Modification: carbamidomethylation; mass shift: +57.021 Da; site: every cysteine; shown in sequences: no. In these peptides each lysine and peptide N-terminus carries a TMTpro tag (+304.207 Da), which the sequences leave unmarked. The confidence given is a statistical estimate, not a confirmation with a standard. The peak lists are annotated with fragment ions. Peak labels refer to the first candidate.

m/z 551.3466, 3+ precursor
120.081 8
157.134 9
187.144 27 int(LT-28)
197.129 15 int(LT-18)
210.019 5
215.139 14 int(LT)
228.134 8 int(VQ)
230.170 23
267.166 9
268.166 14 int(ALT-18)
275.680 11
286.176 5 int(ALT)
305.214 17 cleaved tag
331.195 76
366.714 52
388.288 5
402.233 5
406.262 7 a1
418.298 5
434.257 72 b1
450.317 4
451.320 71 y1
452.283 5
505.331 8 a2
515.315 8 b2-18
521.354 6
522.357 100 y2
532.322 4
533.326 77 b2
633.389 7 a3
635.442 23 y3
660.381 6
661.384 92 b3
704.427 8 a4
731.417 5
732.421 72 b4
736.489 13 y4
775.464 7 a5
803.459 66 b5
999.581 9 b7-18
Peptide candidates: {"EVQAALTLAK": 0.99}
Formula: C62[13C]14H132N14[15N]4O21
Error: +0.9 ppm
Intensity explained: 76%
Backbone bonds with an ion: 9 of 9
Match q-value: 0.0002

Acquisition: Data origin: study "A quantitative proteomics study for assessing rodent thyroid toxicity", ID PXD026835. Sample: Rattus norvegicus. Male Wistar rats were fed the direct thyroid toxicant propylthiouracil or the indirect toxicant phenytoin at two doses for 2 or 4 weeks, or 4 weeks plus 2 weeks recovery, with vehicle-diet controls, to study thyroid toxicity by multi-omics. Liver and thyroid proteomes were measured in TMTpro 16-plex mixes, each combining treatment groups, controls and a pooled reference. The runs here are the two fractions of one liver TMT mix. Experimental condition: strain: Wistar (RjHan:WI), male; material: liver; fraction: 1. Proteolytic enzyme: trypsin. Instrument = Q Exactive HF; fragmentation = HCD.